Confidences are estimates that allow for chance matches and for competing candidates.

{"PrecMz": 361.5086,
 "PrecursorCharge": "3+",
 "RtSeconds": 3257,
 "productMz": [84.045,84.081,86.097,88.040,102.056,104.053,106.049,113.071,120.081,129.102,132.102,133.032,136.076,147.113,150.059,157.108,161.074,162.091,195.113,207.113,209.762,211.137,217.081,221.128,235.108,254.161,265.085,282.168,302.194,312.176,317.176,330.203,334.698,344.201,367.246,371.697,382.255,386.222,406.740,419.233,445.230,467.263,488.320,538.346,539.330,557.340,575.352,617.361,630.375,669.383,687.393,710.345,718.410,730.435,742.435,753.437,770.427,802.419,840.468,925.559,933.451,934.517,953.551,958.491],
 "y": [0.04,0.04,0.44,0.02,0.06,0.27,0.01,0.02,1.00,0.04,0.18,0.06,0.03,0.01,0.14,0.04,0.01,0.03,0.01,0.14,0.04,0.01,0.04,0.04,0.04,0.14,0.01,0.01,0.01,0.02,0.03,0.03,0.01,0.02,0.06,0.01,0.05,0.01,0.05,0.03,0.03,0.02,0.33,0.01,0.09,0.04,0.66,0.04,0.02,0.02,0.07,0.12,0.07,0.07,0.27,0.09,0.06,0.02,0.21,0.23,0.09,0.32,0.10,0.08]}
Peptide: RPKTFGMDM [99%]
Molecular formula: C46H75N13O13S2; Share of listed intensity explained: 28%; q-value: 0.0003
Annotation: 84.081 (immonium K-NH3) | 88.040 (immonium D) | 104.053 (immonium M) | 120.081 (immonium F) | 150.059 (y1) | 254.161 (b2) | 265.085 (y2) | 344.201 (b6(2+)) | 382.255 (b3) | 630.375 (b5) | 669.383 (b6-H2O) | 687.393 (b6)
Likely interfering peptide: RPITERSLL (3+, m/z 362.22): 132.102 (y1) | 367.246 (b3) | 488.320 (y4) | 617.361 (y5) | 718.410 (y6) | 753.437 (b6) | 840.468 (b7) | 953.551 (b8)

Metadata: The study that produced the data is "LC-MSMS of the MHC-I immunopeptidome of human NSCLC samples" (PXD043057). The biological source of the sample is Homo sapiens. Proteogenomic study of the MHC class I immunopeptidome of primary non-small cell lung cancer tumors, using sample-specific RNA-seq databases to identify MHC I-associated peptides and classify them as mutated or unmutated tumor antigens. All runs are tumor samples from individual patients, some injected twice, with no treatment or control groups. Sample details: material: lung tumor tissue; clinical group: non-small cell lung carcinoma; extract: MHC class I immunoprecipitation (W6/32), eluted peptides. Enzyme: none (no digestion step). Instrument | orbitrap.